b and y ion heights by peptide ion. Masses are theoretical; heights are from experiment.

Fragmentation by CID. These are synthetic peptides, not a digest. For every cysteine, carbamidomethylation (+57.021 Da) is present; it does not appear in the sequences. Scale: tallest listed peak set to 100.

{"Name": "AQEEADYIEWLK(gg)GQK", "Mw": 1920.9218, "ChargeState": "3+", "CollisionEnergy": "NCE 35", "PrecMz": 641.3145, "productMz": [861.920,732.878,797.399,200.103,332.193,574.331,437.251,687.415,697.359,873.494,1002.537,329.146,558.314,807.316,1049.442], "I": [100,6,6,3,3,3,2,2,2,2,2,1,1,1,1], "annotation": ["y(13)^2","y(11)^2","y(12)^2","b(2)","y(3)","y(4)","y(6)^2","y(5)","y(10)^2","y(6)","y(7)","b(3)","y(8)^2","b(7)","b(9)"]}

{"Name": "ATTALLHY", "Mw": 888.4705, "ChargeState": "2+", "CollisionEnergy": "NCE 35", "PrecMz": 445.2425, "productMz": [717.393,708.404,432.224,545.308,359.200,616.345,173.092,182.081,319.140,458.261,571.345,345.177,354.706,409.724,274.140,308.676,818.441], "I": [100,52,44,40,29,27,26,25,21,19,14,13,8,5,2,2,1], "annotation": ["y(6)","b(7)","y(3)","y(4)","y(6)^2","y(5)","b(2)","y(1)","y(2)","b(5)","b(6)","b(4)","b(7)^2","y(7)^2","b(3)","y(5)^2","y(7)"]}

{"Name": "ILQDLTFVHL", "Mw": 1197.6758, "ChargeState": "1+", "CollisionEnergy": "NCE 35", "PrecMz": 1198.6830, "productMz": [1067.588,930.529,729.429,1085.599,831.461,616.345,515.298,470.261,684.393,844.456,972.515,368.229,583.345], "I": [100,25,14,14,13,11,8,6,5,5,3,1,1], "annotation": ["b(9)","b(8)","y(6)","y(9)","b(7)","y(5)","y(4)","b(4)","b(6)","y(7)","y(8)","y(3)","b(5)"]}

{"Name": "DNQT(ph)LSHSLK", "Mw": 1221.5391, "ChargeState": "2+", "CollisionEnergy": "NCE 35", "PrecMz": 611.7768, "productMz": [554.263,571.320,684.404,484.288,347.229,865.418,1076.441,497.242,230.077,260.197,358.136,538.724,876.325,482.182,539.150,652.234,963.357], "I": [100,30,12,8,7,6,4,3,2,2,2,2,2,1,1,1,1], "annotation": ["y(9)^2","y(5)","y(6)","y(4)","y(3)","y(7)","b(9)","y(8)^2","b(2)","y(2)","b(3)","b(9)^2","b(7)","b(8)^2","b(4)","b(5)","b(8)"]}

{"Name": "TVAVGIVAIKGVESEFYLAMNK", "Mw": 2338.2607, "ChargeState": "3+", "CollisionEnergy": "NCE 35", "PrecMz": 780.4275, "productMz": [1070.080,985.027,758.379,899.974,974.543,882.483,1034.561,739.381,886.449,939.025,956.516,463.233,850.440,1040.063,727.417,814.921,576.317,694.332,711.440,392.196,1102.524,541.334,640.403,824.524,952.619,1015.492,1097.085,1108.709,616.287,665.821,272.160,371.229,662.895,800.951,1009.640,1231.566,261.156,551.766,554.858,1237.751,619.379,1119.614,428.250,443.728,476.813,505.324,508.250,1387.656,288.662], "I": [100,98,55,54,52,42,38,35,32,31,31,29,26,26,25,20,17,15,15,14,12,11,11,11,11,11,11,11,9,9,8,8,8,8,8,8,6,6,6,6,5,5,3,3,3,3,3,3,2], "annotation": ["y(20)^2","y(18)^2","y(13)^2","y(16)^2","b(19)^2","b(17)^2","y(19)^2","y(6)","y(7)","b(18)^2","y(17)^2","y(4)","y(15)^2","b(20)^2","b(15)^2","y(14)^2","y(5)","y(12)^2","b(8)","y(3)","y(9)","b(6)","b(7)","b(9)","b(10)","y(8)","b(21)^2","b(12)","y(10)^2","y(11)^2","b(3)","b(4)","b(14)^2","b(16)^2","b(11)","y(10)","y(2)","y(9)^2","b(12)^2","b(13)","b(13)^2","y(21)^2","b(5)","y(7)^2","b(10)^2","b(11)^2","y(8)^2","y(12)","y(5)^2"]}

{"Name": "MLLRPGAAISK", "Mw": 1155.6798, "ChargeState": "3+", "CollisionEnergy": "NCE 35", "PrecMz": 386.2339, "productMz": [456.785,513.327,514.317,370.218,245.132,400.243,489.303], "I": [100,37,25,14,9,3,1], "annotation": ["y(9)^2","y(10)^2","b(4)","b(7)^2","b(2)","y(8)^2","y(5)"]}

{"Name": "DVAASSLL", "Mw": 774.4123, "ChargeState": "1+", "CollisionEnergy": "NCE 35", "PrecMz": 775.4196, "productMz": [644.325,531.241,561.324,444.209,490.287,357.177,419.250,286.140], "I": [100,16,8,7,7,5,3,1], "annotation": ["b(7)","b(6)","y(6)","b(5)","y(5)","b(4)","y(4)","b(3)"]}

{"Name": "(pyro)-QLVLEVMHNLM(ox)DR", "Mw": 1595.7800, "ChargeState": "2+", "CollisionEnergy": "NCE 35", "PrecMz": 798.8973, "productMz": [664.308,932.408,566.318,933.486,665.387,1031.476,580.763,437.276,637.305,1160.613,324.192,1422.676,686.839,516.242,550.265,1047.529,654.328,401.187,467.247,711.841,743.381,1307.649,290.146,1273.603,524.268,801.367], "I": [100,54,37,35,33,30,26,22,21,16,12,11,10,8,8,8,5,4,4,3,3,3,2,2,1,1], "annotation": ["y(5)","y(7)","b(5)","b(8)","b(6)","y(8)","y(9)^2","b(4)","y(10)^2","b(10)","b(3)","b(12)","y(11)^2","y(8)^2","y(4)","b(9)","b(11)^2","y(6)^2","b(8)^2","b(12)^2","y(12)^2","b(11)","y(2)","y(10)","b(9)^2","y(6)"]}

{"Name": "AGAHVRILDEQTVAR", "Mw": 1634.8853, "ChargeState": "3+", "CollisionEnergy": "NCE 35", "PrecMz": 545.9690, "productMz": [650.373,718.902,522.788,600.838,467.267,703.373,818.500,446.272,531.788,595.817,409.753,574.331,296.669,754.421,337.162,345.224,353.211,646.341,782.931,436.230,705.415,592.331,246.156,731.394,175.119,931.484,933.526,1062.569,287.669,695.875,1044.568,200.103,466.246], "I": [100,61,55,53,50,42,41,39,27,27,26,26,22,22,15,14,14,14,14,12,12,11,7,7,5,5,5,4,3,3,3,1,1], "annotation": ["y(11)^2","y(12)^2","y(9)^2","y(10)^2","b(9)^2","y(6)","b(8)","y(4)","b(10)^2","b(11)^2","b(8)^2","y(5)","b(6)^2","y(13)^2","b(4)","y(3)","b(7)^2","b(12)^2","y(14)^2","b(5)","b(7)","b(6)","y(2)","b(14)^2","y(1)","y(8)","b(9)","b(10)","y(5)^2","b(13)^2","y(9)","b(3)","y(8)^2"]}

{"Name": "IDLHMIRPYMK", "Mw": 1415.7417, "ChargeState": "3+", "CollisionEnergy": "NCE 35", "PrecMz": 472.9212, "productMz": [652.336,594.823,538.269,635.825,229.118,570.305,440.247,404.231,938.495,147.113,342.202,347.689,610.302,807.455,479.261,694.370], "I": [100,85,33,19,10,6,4,3,3,2,2,2,2,2,1,1], "annotation": ["y(10)^2","y(9)^2","y(4)","b(10)^2","b(2)","b(9)^2","b(7)^2","y(6)^2","y(7)","y(1)","b(3)","y(5)^2","b(5)","y(6)","b(4)","y(5)"]}